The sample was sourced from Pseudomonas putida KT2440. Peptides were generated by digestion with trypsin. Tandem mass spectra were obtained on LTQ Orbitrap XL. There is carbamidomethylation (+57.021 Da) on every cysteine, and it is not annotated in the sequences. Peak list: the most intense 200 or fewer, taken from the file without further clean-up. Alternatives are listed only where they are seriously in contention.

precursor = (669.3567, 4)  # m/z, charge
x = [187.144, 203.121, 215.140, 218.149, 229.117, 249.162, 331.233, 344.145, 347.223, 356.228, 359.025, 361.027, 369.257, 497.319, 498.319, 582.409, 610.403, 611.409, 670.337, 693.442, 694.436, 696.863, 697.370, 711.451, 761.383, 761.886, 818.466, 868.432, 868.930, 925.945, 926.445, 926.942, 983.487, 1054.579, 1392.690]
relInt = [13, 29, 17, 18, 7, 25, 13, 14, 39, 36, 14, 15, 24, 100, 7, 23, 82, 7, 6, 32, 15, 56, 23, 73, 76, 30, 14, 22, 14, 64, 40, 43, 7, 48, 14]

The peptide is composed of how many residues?
23 amino acid residues.

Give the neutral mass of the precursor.
Taking the proton mass 1.00728 off the m/z and then multiplying by 4 gives 2673.398 Da.

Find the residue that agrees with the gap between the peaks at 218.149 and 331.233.
The peaks are 113.084 apart, matching leucine or isoleucine (L/I) with residue mass 113.084.

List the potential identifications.
RLVQLTLDDVEATCELMDKLLAK [99%]

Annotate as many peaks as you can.
- internal LT-CO, 187.144
- internal LT, 215.140
- y2, 218.149
- internal LD, 229.117
- b4(2+), 249.162
- y3, 331.233
- internal LDD, 344.145
- b6-H2O(2+), 347.223
- b6(2+), 356.228
- b3, 369.257
- b4, 497.319
- b4+i, 498.319
- a5, 582.409
- b5, 610.403
- b5+i, 611.409
- b6-H2O, 693.442
- y12(2+), 696.863
- y12(2+)+i, 697.370
- b6, 711.451
- y13(2+), 761.383
- y13(2+)+i, 761.886
- y15(2+), 868.432
- y15(2+)+i, 868.930
- y16(2+), 925.945
- y16(2+)+i, 926.445
- y16(2+)+2i, 926.942
- b9, 1054.579

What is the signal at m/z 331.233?
The ion y3 gives the peak at m/z 331.233; it corresponds to the last 3 residues (LAK), charge 1+.